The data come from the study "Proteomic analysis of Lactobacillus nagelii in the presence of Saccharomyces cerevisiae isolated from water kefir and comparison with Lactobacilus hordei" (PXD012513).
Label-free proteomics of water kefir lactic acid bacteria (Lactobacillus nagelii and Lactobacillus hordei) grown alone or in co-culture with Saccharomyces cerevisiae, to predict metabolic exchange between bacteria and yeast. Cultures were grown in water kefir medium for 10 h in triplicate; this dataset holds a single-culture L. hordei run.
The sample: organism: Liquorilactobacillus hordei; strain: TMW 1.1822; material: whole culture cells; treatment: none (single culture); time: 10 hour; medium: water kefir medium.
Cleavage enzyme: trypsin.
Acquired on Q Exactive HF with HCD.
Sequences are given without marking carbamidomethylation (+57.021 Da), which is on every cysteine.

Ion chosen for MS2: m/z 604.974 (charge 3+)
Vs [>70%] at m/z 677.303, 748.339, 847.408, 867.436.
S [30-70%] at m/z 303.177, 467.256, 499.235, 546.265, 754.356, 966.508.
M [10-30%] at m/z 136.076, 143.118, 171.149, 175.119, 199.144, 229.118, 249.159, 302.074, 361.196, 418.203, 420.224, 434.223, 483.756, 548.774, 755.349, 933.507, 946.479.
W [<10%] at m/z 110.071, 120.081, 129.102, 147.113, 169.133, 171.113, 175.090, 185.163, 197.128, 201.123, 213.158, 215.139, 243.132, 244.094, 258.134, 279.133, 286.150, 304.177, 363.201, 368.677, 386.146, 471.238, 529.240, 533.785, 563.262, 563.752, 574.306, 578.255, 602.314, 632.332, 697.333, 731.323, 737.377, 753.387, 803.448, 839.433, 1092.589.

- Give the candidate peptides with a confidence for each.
  M[+15.9949]THLPTGIVVAMQDQR, probability 99%

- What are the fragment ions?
  175.119 (y1), 303.177 (y2), 418.203 (y3), 546.265 (y4), 677.303 (y5), 748.339 (y6), 847.408 (y7), 946.479 (y8), 386.146 (b3), 499.235 (b4), 697.333 (b6), 754.356 (b7), 867.436 (b8), 434.223 (b8++), 966.508 (b9), 483.756 (b9++), 286.150 (y2-NH3), 529.240 (y4-NH3), 731.323 (y6-NH3), 368.677 (b7-H2O++), 471.238 (a4), 143.118 (internal GI-CO), 171.113 (internal GI), 171.149 (internal VV-CO), 185.163 (internal IV-CO), 199.144 (internal VV), 213.158 (internal IV), 244.094 (internal QD), 110.071 (immonium H)